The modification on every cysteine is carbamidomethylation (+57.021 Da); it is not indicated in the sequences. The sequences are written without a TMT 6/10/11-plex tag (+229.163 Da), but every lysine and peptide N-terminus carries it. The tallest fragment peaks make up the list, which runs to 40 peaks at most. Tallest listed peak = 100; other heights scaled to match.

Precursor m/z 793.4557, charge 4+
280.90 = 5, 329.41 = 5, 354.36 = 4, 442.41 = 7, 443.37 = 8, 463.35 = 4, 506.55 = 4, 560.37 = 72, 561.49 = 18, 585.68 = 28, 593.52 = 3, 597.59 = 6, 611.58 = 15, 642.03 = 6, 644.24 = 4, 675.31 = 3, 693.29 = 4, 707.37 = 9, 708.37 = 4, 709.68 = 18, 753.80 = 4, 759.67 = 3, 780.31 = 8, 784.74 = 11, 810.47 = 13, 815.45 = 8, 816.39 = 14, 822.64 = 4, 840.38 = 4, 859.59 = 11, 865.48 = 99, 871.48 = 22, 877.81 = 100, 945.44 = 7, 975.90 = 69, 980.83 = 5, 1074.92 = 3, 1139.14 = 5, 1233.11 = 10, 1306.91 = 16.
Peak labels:
280.90,y3++
354.36,y4++
463.35,y2+
560.37,y3+
561.49,y3+ isotope
611.58,y9++
707.37,y4+
708.37,y4+ isotope
709.68,y11++
780.31,y18-H2O+++
815.45,b6+
877.81,b13++
945.44,y13++
975.90,b15++
980.83,y14++
1074.92,b17++
1233.11,b20++
Match: AEGVTQPVSLANKPVPTQSTFPSK (prob. 90%)
Mods: only the fixed ones; Chemical formula: C134[13C]12H239N32[15N]3O42; Theoretical neutral mass: 3169.7955 Da; Precursor mass error: -0.6 ppm; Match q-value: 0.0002; Source protein: YLP motif-containing protein 1 (Ylpm1, D3YWX2); Residues: 937-960; Protein's organism: Mus musculus; Order not shown by the fragments: A1-Q6, P7-L10, N12-K13, P14-V15, P16-T17, Q18-T20, S23-K24

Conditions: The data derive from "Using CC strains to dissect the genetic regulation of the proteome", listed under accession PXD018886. The material is from Mus musculus. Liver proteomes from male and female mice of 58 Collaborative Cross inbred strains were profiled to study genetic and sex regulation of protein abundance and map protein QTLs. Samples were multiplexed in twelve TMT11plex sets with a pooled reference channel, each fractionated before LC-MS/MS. Sample details: material: liver; strain: Collaborative Cross inbred strains (mixed); mixed: 10 Collaborative Cross mice of both sexes plus pooled reference channel. The protease here was trypsin. Fragmentation by CID; spectra measured on Orbitrap Fusion Lumos. Low-resolution MS/MS; allow 0.5 m/z on fragment masses.